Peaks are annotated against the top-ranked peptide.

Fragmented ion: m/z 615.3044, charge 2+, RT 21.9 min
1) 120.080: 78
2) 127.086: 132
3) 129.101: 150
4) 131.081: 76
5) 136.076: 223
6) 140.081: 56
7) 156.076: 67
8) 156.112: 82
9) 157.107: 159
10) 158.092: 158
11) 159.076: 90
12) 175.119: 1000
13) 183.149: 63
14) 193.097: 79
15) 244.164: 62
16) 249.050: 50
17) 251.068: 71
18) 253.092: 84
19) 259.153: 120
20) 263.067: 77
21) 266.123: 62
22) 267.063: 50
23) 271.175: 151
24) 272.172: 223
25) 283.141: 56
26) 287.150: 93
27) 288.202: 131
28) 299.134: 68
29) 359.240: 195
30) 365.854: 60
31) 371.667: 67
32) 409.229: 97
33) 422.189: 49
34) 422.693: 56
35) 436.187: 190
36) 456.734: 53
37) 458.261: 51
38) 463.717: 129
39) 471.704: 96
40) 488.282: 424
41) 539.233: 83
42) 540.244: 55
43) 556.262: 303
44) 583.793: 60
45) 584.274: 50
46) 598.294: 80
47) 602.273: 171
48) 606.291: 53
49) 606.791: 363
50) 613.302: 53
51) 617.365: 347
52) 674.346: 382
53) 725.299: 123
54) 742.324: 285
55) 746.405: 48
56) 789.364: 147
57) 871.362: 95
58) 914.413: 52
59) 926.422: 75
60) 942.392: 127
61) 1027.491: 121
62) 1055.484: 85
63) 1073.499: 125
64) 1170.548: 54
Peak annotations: {"y1+": 175.119, "y4+": 488.282, "y6+": 674.346, "prec-NH3++": 606.791, "b4+": 556.262, "b6+": 742.324, "y3+": 359.240, "b7++": 436.187, "y1-H2O+": 157.107, "y1-NH3+": 158.092, "y2-NH3+": 271.175, "y7+": 789.364, "y2+": 288.202, "y8++": 463.717, "b8+": 942.392, "y9+": 1073.499, "b6-NH3+": 725.299, "a9+": 1027.491, "b8++": 471.704, "b7+": 871.362, "b2-NH3+": 287.150, "b9+": 1055.484, "HD internal": 253.092, "b4-NH3+": 539.233, "immonium F": 120.080, "y8+": 926.422, "b6++": 371.667, "prec-H2O++": 606.291, "a8+": 914.413}
ID: RFHDADEALR
Certainty: 0.99
Calculated monoisotopic mass: 1228.5949 Da; Mass error: -0.5 ppm; Backbone bonds with an ion: 8 of 9; Protein's organism: Salpingoeca rosetta; Observed mass: 1228.594 Da; Stretches of unproven order: A5-D6

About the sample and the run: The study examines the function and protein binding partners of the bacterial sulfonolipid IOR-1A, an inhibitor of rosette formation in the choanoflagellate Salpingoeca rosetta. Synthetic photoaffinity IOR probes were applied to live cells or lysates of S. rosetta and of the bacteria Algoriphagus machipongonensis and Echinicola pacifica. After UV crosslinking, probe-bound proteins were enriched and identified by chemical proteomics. The protein sample was treated with trypsin for digestion.